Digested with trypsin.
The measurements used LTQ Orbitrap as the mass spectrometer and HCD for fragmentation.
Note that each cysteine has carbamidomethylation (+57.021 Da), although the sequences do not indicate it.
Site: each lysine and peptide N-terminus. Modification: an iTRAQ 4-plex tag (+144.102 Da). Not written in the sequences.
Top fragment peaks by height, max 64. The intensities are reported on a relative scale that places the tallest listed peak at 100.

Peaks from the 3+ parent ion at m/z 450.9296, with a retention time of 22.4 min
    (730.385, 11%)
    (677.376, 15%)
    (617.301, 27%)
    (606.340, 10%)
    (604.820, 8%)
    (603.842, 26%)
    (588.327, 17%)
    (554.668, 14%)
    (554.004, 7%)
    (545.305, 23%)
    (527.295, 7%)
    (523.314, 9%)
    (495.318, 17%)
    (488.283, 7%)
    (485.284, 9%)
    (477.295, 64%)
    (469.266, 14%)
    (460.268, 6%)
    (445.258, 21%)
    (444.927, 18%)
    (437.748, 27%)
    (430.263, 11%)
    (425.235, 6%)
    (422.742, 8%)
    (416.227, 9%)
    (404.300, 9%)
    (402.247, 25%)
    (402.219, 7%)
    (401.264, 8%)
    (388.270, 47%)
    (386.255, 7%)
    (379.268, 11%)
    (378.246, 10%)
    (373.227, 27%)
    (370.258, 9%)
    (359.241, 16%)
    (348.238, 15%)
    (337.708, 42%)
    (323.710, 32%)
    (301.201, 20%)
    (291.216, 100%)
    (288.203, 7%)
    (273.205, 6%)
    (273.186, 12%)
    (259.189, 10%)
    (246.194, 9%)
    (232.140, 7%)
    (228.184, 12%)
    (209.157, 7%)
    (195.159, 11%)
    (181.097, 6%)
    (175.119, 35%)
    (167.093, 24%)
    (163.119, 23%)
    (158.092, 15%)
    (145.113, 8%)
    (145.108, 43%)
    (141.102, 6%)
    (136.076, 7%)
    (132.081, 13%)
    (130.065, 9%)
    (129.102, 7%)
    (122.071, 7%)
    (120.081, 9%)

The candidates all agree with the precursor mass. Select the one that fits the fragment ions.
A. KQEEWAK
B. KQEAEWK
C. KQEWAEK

Answer B: KQEAEWK. The counts of b and y ions that match are 5 for A, 9 for B and 5 for C.

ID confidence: 0.99
Interpreted peaks: 145.11 is cleaved tag, 209.16 is b(1) 2+, 273.19 is b(2) 2+, 273.21 is y(1)-H2O, 291.22 is y(1), 337.71 is b(3) 2+, 373.23 is b(4) 2+, 437.75 is b(5) 2+, 444.93 is p-H2O 3+, 445.26 is p-NH3 3+, 460.27 is y(2)-NH3, 477.30 is y(2), 588.33 is y(3)-H2O, 606.34 is y(3), 677.38 is y(4)